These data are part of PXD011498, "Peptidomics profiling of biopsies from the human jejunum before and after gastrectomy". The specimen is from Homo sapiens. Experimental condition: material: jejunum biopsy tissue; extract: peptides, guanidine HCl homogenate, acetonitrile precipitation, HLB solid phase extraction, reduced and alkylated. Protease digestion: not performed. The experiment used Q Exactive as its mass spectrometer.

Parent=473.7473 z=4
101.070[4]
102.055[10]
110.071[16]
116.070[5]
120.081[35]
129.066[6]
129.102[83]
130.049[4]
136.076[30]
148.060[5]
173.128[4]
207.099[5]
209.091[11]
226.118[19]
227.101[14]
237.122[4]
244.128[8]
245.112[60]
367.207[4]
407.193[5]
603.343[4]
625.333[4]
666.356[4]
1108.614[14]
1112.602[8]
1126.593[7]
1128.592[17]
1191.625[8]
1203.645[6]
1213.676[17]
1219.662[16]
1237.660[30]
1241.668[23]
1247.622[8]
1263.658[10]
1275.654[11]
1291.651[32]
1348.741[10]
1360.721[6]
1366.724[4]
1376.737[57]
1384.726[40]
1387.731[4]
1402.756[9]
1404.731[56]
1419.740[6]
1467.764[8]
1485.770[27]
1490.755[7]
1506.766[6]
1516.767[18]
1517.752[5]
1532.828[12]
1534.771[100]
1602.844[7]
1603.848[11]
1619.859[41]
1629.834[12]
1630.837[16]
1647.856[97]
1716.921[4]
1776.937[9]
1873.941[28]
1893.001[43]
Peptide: DKYTFELSRRTHLPE
Confidence: secure, 99%
Mods: none
Calculated mass: 1890.9588 Da
Precursor error: +0.7 ppm
Explained intensity: 53%
Backbone bonds with an ion: 9 of 14
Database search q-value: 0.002
Protein match: Vitamin D-binding protein (GC, P02774)
Position in protein: 344-358
Residues the ladder does not order: L7-H12
Fragment annotation:
- 102.06: imm E
- 110.07: imm H
- 120.08: imm F
- 130.05: y1-H2O
- 136.08: imm Y
- 148.06: y1
- 226.12: b2-H2O
- 227.10: b2-NH3
- 244.13: b2
- 245.11: y2
- 407.19: b3
- 1108.61: y9
- 1237.66: y10
- 1366.72: y11-H2O
- 1384.73: y11
- 1467.76: y12-H2O
- 1485.77: y12
- 1506.77: a12
- 1516.77: b12-H2O
- 1517.75: b12-NH3
- 1534.77: b12
- 1619.86: a13
- 1629.83: b13-H2O
- 1630.84: b13-NH3
- 1647.86: b13
- 1776.94: y14